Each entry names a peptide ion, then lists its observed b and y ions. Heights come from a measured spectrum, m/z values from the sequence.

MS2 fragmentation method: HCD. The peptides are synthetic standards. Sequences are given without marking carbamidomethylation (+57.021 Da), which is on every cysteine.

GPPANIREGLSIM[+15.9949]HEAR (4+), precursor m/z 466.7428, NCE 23
155.081	76	b2
246.156	12	y2
252.134	3	b3
256.632	2	y4²⁺
330.150	5	y5²⁺
375.199	4	y3
386.692	4	y6²⁺
430.208	4	y7²⁺
476.586	2	y12³⁺
512.258	15	y4
514.600	10	y13³⁺
515.261	5	y9²⁺
538.279	33	y14³⁺
550.298	5	b6
570.630	999	y15³⁺
602.981	2	y16³⁺
659.293	10	y5
771.396	18	y13²⁺
772.377	7	y6
806.915	12	y14²⁺

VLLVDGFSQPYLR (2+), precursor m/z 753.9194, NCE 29
175.119	145	y1
213.160	999	b2
288.203	35	y2
326.244	541	b3
425.312	52	b4
451.266	17	y3
540.339	28	b5
548.319	313	y4
591.301	22	y10²⁺
647.843	24	y11²⁺
676.378	86	y5
704.385	10	y12²⁺
763.410	236	y6
910.478	100	y7
967.500	301	y8
1082.526	564	y9
1181.595	271	y10
1294.679	128	y11

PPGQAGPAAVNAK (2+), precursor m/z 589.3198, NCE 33
147.113	799	y1
218.150	581	y2
332.193	505	y3
380.193	362	b4
431.261	196	y4
451.230	136	b5
502.298	137	y5
540.793	999	y12²⁺
670.388	290	y7
676.341	408	b8
727.410	342	y8
747.378	973	b9
798.447	421	y9
846.447	720	b10
983.527	188	y11
1080.580	194	y12

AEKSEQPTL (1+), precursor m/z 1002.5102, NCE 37
201.087	317	b2
233.150	657	y2
329.182	339	b3
330.202	999	y3
416.214	926	b4
545.257	543	b5
673.315	305	b6

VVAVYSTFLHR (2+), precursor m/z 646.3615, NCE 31
175.119	105	y1
199.144	567	b2
270.181	856	b3
312.178	97	y2
337.193	9	y5²⁺
369.250	149	b4
380.709	21	y6²⁺
425.262	72	y3
462.240	173	y7²⁺
511.775	101	y8²⁺
532.313	19	b5
547.293	289	y9²⁺
572.330	95	y4
596.827	84	y10²⁺
619.345	4	b6
673.378	148	y5
760.410	486	y6
867.461	4	b8
923.473	999	y7
1022.542	277	y8
1093.579	641	y9
1117.604	6	b10
1192.647	23	y10

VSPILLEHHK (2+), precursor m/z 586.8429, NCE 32
147.113	47	y1
187.108	120	b2
284.172	139	y2
388.724	37	y6²⁺
397.245	30	b4
421.231	153	y3
445.261	65	b8²⁺
445.266	65	y7²⁺
493.793	999	y8²⁺
510.329	11	b5
537.309	216	y9²⁺
550.273	143	y4
663.357	297	y5
776.441	720	y6
889.514	175	b8
889.525	175	y7
986.578	266	y8
1073.610	30	y9

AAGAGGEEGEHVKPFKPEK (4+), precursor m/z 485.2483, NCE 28
143.081	458	b2
147.113	72	y1
200.103	245	b3
271.140	61	b4
373.208	137	y3
373.216	137	y6²⁺
479.897	83	b15³⁺
537.611	224	y14³⁺
556.618	954	y15³⁺
580.297	364	y16³⁺
599.304	740	y17³⁺
622.983	159	y18³⁺
648.359	197	y11²⁺
648.372	197	y5
712.880	250	y12²⁺
745.424	99	y6
777.402	133	y13²⁺
805.912	217	y14²⁺
834.423	999	y15²⁺